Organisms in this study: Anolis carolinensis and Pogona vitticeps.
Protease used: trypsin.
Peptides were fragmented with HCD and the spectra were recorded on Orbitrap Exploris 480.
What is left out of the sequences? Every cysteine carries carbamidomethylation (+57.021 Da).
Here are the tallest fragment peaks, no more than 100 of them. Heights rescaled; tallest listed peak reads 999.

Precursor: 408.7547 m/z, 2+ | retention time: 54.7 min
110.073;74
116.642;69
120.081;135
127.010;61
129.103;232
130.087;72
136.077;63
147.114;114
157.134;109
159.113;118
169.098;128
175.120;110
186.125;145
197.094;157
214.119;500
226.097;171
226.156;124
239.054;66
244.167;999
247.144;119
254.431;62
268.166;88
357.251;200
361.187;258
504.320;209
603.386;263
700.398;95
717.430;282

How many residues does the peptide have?
7 residues.

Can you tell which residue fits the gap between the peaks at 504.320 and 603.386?
Gap: 99.066 | Match: valine (V) | Residue mass: 99.068

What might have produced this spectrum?
1) VNVFLPK [confident, 99%]

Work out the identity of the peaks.
147.114	y1
244.167	y2
357.251	y3
504.320	y4
603.386	y5
717.430	y6
214.119	b2
129.103	y1-H2O
130.087	y1-NH3
226.156	y2-H2O
700.398	y6-NH3
197.094	b2-NH3
186.125	a2
247.144	internal-VF
361.187	internal-NVF
120.081	immonium F

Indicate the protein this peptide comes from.
Serpin family B member 5 (SERPINB5, H9GPF6, Anolis carolinensis), residues 240 to 246 (not unique: other genes encoding it, 1).

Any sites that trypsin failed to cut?
None present.

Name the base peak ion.
You are looking at y2 at m/z 244.167, which corresponds to the last 2 residues (PK), charge 1+.